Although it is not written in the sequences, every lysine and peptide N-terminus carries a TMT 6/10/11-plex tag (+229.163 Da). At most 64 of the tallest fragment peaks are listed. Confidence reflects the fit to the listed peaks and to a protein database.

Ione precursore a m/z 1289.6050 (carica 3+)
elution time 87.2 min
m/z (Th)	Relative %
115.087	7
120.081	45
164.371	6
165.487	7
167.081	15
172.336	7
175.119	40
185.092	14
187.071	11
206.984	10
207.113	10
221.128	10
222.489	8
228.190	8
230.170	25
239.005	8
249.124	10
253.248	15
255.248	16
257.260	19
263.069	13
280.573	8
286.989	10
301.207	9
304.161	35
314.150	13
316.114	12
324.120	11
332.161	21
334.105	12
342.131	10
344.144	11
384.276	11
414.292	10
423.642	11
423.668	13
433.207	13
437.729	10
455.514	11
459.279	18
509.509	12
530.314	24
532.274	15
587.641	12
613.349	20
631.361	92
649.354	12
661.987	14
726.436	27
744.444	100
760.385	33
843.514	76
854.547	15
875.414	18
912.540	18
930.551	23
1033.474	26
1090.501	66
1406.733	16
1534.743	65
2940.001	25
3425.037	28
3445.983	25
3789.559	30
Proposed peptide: ATGATLVSTFSDMEGEETFEPSFLGSADEVVEER
Probability: 90%
PTMs: only the fixed ones | Monoisotopic mass: 3865.7931 Da | Neutral mass: 3865.793 Da
Explained peaks:
ion	m/z
F immonium	120.08
int PS-H2O	167.08
y1	175.12
int PS	185.09
int EG	187.07
int TF-CO	221.13
tag ion	230.17
int TF	249.12
b1	301.21
y2	304.16
int PSF-H2O	314.15
int EGE	316.11
int PSF	332.16
int SDM	334.11
int DEV	344.14
y3	433.21
b3	459.28
b4	530.31
y4	532.27
b5-H2O	613.35
b5	631.36
b6-H2O	726.44
b6	744.44
y6	760.39
b7	843.51
y7	875.41
b8-H2O	912.54
b8	930.55
y9	1033.47
y10	1090.50
y14	1534.74

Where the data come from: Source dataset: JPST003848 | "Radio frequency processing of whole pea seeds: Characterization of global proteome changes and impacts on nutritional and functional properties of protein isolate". Species sampled: Lathyrus oleraceus subsp. oleraceus. Conditions of this sample: material: seed protein isolate. Proteins were cut into peptides with trypsin. Instrument used: Q Exactive.